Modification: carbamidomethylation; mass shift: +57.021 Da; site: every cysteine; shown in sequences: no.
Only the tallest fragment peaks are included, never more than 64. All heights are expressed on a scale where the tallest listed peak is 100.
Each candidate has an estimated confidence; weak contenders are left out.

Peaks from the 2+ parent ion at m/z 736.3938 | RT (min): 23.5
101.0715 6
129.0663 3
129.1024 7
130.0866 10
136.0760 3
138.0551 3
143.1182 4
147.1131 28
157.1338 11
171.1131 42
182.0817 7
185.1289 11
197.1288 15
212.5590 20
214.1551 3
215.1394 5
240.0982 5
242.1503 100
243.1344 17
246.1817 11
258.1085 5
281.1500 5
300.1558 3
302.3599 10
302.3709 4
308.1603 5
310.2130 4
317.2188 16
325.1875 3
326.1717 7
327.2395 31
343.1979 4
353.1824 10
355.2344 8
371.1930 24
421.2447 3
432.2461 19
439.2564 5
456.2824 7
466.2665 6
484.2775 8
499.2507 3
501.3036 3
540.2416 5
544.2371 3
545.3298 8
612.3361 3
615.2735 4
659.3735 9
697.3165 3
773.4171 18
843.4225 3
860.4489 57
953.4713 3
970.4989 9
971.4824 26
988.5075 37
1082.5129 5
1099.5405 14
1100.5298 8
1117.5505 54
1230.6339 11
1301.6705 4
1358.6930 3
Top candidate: LGALEQSNNLDAVK [99%]
Modified residues: none; Elemental formula: C62H106N18O23; Error: +3.5 ppm; Intensity explained: 84%; Bonds covered: 13 of 13; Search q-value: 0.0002; Precursor neutral mass: 1470.773 Da; Cleavage: one end was not made by the enzyme
Ions assigned:
m/z 147.1131: y1
m/z 246.1817: y2
m/z 317.2188: y3
m/z 432.2461: y4
m/z 545.3298: y5
m/z 659.3735: y6
m/z 773.4171: y7
m/z 860.4489: y8
m/z 988.5075: y9
m/z 1117.5505: y10
m/z 1230.6339: y11
m/z 1301.6705: y12
m/z 1358.6930: y13
m/z 171.1131: b2
m/z 242.1503: b3
m/z 355.2344: b4
m/z 484.2775: b5
m/z 612.3361: b6
m/z 129.1024: y1-H2O
m/z 130.0866: y1-NH3
m/z 843.4225: y8-NH3
m/z 970.4989: y9-H2O
m/z 971.4824: y9-NH3
m/z 1099.5405: y10-H2O
m/z 1100.5298: y10-NH3
m/z 466.2665: b5-H2O
m/z 143.1182: a2
m/z 214.1551: a3
m/z 327.2395: a4
m/z 456.2824: a5
m/z 129.0663: internal GA
m/z 157.1338: internal AL-CO
m/z 185.1289: internal AL
m/z 215.1394: internal LE-CO
m/z 240.0982: internal EQ-H2O
m/z 243.1344: internal LE
m/z 258.1085: internal EQ
m/z 300.1558: internal LDA
m/z 353.1824: internal LEQ-H2O
m/z 371.1930: internal LEQ
m/z 101.0715: immonium Q

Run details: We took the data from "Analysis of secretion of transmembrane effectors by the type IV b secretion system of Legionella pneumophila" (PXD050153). Species: Legionella pneumophila. The digestion used trypsin. Mass spectrometer Q Exactive, fragmentation HCD.